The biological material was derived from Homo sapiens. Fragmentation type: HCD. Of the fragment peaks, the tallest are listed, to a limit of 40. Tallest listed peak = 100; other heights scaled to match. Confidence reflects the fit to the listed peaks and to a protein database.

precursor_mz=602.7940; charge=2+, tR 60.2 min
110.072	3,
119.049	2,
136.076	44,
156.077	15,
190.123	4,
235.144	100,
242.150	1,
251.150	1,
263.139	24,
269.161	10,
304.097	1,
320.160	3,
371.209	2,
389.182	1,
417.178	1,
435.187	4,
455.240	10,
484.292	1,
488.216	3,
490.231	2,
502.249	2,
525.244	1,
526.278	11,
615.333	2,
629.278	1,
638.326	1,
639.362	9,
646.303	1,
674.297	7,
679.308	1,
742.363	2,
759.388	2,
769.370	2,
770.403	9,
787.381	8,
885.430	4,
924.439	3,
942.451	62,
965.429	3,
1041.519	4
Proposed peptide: YVGDMLAWLH
Posterior probability: 99%
Chemical formula: C57H81N13O14S; Monoisotopic mass: 1203.5747 Da; Backbone bonds with an ion: 9 of 9; Species: Homo sapiens; Observed mass: 1203.573 Da; Order not shown by the fragments: none
Labelled peaks: imm(H) at 110.072; imm(Y) at 136.076; y1 at 156.077; a2 at 235.144; y2-H2O at 251.150; b2 at 263.139; y2 at 269.161; internal-GDM at 304.097; b3 at 320.160; internal-LAW at 371.209; b4-H2O at 417.178; b4 at 435.187; y3 at 455.240; internal-LAWL at 484.292; internal-MLAW at 502.249; y4 at 526.278; y5 at 639.362; b6 at 679.308; y6 at 770.403; y7 at 885.430; y8-H2O at 924.439; y8 at 942.451; y9 at 1041.519